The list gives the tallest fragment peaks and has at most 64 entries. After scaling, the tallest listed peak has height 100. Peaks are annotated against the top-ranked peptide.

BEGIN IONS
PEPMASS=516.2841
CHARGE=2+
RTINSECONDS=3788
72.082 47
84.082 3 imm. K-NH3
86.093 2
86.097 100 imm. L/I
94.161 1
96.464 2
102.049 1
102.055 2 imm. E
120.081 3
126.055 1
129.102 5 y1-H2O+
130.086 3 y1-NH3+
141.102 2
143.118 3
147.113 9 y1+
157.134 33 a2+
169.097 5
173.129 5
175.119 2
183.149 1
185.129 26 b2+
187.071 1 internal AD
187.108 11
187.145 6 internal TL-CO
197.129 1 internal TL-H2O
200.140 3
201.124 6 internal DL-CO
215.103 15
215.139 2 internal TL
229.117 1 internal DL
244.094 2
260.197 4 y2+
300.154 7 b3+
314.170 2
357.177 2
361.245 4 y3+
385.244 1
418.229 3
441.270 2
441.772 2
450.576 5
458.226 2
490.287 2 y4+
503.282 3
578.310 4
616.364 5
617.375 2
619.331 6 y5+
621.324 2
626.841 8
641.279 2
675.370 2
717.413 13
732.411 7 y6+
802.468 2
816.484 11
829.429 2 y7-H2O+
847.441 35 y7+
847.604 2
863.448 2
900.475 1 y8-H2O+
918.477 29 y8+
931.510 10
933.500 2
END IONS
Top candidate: IADLEETLK, probability 0.99
Mods: none
Error: -1.0 ppm
Matched intensity: 60%
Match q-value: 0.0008
Protein: Uncharacterized protein (WBGene00098950, A0A2A6C017)
Residues: 397-405
Organism: Pristionchus pacificus
Observed mass: 1030.554 Da
Order not shown by the fragments: none

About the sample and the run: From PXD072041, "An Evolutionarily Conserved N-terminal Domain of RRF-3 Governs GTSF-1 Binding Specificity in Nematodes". The study's record names Caenorhabditis briggsae and Pristionchus pacificus. Conditions of this sample: material: whole animals (gravid adults); genotype: wild type; treatment: IgG control (rabbit IgG); time: adult; extract: immunoprecipitation. Digestion: trypsin. The fragmentation method was HCD, and the measurements were made on Q Exactive Plus.